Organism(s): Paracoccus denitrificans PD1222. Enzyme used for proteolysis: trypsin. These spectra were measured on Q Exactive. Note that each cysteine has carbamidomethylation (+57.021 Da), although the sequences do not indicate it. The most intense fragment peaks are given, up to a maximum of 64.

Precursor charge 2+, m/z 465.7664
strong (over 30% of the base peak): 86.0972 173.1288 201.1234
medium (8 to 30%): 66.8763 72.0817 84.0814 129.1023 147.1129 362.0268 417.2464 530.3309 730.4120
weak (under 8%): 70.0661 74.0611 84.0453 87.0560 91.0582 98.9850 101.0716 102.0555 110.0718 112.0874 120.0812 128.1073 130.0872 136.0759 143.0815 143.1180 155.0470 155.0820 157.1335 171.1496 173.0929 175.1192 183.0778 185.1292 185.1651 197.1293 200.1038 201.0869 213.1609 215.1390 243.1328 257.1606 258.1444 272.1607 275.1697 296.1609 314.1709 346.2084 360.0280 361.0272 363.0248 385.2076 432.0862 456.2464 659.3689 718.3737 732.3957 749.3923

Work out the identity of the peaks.
y1 +K (147.11) | y2 +Q (275.17) | y3 +A (346.21) | y4 +A (417.25) | y5 +L (530.33) | y6 +E (659.37) | y7 +A (730.41) | b2 +SL (201.12) | b3 +A (272.16) | y1-18 (129.10) | y1-17 (130.09) | y2-18 (257.16) | y2-17 (258.14) | a2 (173.13) | int(AA) (143.08) | int(LA-28) (157.13) | int(AE-28) (173.09) | int(AE-18) (183.08) | int(LA) (185.13) | int(AQ) (200.10) | int(AE) (201.09) | int(EL-28) (215.14) | int(EL) (243.13) | int(LAE-18) (296.16) | int(LAE) (314.17) | int(AELA) (385.21) | immonium E-18 (84.05) | immonium K-17 (84.08) | immonium L/I (86.10) | immonium Q (101.07) | immonium E (102.06)

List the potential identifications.
SLAELAAQK (99%)